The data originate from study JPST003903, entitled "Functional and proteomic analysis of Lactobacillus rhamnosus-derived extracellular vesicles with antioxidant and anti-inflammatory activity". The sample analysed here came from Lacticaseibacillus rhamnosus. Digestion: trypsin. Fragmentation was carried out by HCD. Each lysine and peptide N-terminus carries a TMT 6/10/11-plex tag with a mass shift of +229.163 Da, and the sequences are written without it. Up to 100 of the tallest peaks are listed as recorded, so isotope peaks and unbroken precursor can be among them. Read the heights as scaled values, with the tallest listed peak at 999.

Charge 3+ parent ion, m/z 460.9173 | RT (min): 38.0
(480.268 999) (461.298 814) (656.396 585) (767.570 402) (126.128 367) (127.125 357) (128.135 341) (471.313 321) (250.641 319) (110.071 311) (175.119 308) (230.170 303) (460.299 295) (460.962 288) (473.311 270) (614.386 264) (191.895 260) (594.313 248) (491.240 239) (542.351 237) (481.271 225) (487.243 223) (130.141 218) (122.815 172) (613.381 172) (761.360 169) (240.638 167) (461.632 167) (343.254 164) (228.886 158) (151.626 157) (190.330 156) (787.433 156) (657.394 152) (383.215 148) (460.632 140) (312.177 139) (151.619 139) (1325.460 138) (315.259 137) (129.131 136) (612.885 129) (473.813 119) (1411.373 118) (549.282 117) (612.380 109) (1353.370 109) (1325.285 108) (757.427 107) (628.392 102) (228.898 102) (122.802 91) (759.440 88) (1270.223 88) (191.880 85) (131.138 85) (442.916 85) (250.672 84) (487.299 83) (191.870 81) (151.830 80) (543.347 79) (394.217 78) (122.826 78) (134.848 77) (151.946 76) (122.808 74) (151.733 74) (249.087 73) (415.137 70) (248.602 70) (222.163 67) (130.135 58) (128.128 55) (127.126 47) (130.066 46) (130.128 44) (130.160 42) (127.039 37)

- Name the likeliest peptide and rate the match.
  IQANMNPAHR
Confidence: 99%
Other candidates: n/a

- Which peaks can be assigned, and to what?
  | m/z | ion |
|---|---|
| 110.071 | imm(H) |
| 126.128 | reporter |
| 127.125 | reporter |
| 127.126 | reporter |
| 128.128 | reporter |
| 128.135 | reporter |
| 129.131 | reporter |
| 130.128 | reporter |
| 130.135 | reporter |
| 130.141 | reporter |
| 131.138 | reporter |
| 175.119 | y1 |
| 230.170 | whole tag |
| 240.638 | y4^2 |
| 312.177 | y2 |
| 315.259 | a1 |
| 343.254 | b1 |
| 383.215 | y3 |
| 471.313 | b2 |
| 480.268 | y4 |
| 481.271 | y4 isotope |
| 542.351 | b3 |
| 594.313 | y5 |
| 656.396 | b4 |
| 657.394 | b4 isotope |
| 759.440 | a5 |
| 787.433 | b5 |